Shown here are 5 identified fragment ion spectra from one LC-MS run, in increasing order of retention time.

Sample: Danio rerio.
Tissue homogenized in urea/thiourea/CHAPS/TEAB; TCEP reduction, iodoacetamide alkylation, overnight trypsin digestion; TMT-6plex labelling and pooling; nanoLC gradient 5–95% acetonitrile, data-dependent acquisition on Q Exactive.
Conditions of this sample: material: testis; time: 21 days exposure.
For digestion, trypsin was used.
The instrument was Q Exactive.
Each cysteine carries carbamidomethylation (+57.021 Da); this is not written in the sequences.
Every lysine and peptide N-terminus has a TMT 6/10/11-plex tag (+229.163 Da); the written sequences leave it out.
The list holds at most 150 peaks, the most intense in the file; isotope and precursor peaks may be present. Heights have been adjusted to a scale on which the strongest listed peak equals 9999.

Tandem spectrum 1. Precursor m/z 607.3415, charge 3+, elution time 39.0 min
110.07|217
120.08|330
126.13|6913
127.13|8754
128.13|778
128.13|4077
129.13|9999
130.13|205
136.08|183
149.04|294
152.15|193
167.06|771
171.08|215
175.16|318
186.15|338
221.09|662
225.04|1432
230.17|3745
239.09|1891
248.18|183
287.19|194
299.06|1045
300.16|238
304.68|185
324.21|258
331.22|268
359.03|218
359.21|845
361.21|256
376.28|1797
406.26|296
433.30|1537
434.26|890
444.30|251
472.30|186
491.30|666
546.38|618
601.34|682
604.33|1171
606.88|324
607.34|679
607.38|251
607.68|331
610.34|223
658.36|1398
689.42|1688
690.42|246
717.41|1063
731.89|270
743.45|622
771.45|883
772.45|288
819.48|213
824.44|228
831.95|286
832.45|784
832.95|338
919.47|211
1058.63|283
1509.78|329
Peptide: ELEGLLSSDRDK
Chance of being right: 99%
Alternative assignments: n/a
Calculated monoisotopic mass: 1819.0093 Da
Bonds covered: 8 of 11
Protein match: Lamin-B2 (lmnb2, B3DFN3)
Stretches of unproven order: L6-D9
Peak assignments:
129.13  reporter ion
127.13  reporter ion
126.13  reporter ion
128.13  reporter ion
230.17  cleaved tag
376.28  y1
658.36  b4
771.45  b5
359.21  b1
128.13  reporter ion
601.34  b3
607.34  precursor 3+
491.30  y2
743.45  a5
607.68  precursor 3+ isotope
772.45  b5 isotope
331.22  a1
324.21  y3 2+
444.30  a2
300.16  internal LEG
610.34  y9 2+
919.47  y6-NH3
130.13  reporter ion
472.30  b2

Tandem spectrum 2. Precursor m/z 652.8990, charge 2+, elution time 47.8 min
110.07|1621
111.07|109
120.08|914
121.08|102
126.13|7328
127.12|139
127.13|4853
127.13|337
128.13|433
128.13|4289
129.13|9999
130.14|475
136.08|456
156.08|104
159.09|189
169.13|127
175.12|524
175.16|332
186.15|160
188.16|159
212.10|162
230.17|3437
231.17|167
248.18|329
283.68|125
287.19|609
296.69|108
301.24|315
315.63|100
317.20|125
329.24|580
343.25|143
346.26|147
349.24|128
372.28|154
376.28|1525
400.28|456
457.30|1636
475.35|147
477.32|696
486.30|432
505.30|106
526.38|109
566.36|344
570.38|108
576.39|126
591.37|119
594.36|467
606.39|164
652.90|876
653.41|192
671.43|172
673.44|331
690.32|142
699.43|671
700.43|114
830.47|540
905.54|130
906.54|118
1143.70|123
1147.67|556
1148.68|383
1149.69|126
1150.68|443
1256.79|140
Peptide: GLGLEMVK
Chance of being right: 99%
Alternative assignments: n/a
Calculated monoisotopic mass: 1303.7939 Da
Bonds covered: 7 of 7
Stretches of unproven order: none
Peak assignments:
129.13  reporter ion
126.13  reporter ion
127.13  reporter ion
128.13  reporter ion
230.17  cleaved tag
457.30  b3
376.28  y1
652.90  precursor 2+
699.43  b5
287.19  b1
830.47  b6
130.14  reporter ion
400.28  b2
128.13  reporter ion
127.13  reporter ion
653.41  precursor 2+ isotope
671.43  a5
231.17  cleaved tag isotope
606.39  y3
372.28  a2
475.35  y2
127.12  reporter ion
905.54  y6
906.54  y6 isotope
700.43  b5 isotope
570.38  b4

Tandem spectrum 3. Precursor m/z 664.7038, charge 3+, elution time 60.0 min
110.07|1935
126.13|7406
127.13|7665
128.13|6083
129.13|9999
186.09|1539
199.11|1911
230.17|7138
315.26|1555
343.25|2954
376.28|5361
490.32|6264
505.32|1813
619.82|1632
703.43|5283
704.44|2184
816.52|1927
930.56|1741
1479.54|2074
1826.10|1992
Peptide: IFVGGLNPETTEEK
Chance of being right: 99%
Alternative assignments: n/a
Calculated monoisotopic mass: 1991.0981 Da
Bonds covered: 7 of 13
Protein match: Heterogeneous nuclear ribonucleoprotein A/B (hnrnpabb, Q6NYA1)
Stretches of unproven order: V3-G5, P8-E12
Peak assignments:
129.13  reporter ion
127.13  reporter ion
126.13  reporter ion
230.17  cleaved tag
490.32  b2
128.13  reporter ion
376.28  y1
703.43  b5
343.25  b1
704.44  b5 isotope
816.52  b6
505.32  y2
930.56  b7
315.26  a1

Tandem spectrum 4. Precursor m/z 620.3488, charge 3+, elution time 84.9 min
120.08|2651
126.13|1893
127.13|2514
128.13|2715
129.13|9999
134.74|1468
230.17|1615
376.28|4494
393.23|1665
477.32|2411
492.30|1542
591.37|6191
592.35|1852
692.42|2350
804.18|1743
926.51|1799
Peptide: YVVTFSPLMDTK
Chance of being right: 99%
Alternative assignments: n/a
Calculated monoisotopic mass: 1858.0316 Da
Bonds covered: 8 of 11
Protein match: Eukaryotic translation initiation factor 3 subunit B (eif3ba, X1WET9)
Stretches of unproven order: F5-S6, P7-M9
Peak assignments:
129.13  reporter ion
591.37  b3
376.28  y1
128.13  reporter ion
120.08  immonium F
127.13  reporter ion
477.32  y2
692.42  b4
126.13  reporter ion
592.35  y3
926.51  b6
393.23  b1
230.17  cleaved tag
492.30  b2

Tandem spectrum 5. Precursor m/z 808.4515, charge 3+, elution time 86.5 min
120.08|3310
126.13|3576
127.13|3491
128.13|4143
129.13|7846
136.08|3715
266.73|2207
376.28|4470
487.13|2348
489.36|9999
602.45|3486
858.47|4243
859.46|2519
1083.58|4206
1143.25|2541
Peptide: VCVVGGGPAGFYTAQQLLK
Chance of being right: 90%
Alternative assignments: n/a
Calculated monoisotopic mass: 2422.3448 Da
Bonds covered: 5 of 18
Protein match: NADPH:adrenodoxin oxidoreductase, mitochondrial (fdxr, E7FB58)
Stretches of unproven order: V1-G7, P8-G10, F11-Q16
Peak assignments:
489.36  y2
129.13  reporter ion
376.28  y1
858.47  b7
1083.58  b10
128.13  reporter ion
136.08  immonium Y
126.13  reporter ion
127.13  reporter ion
602.45  y3
120.08  immonium F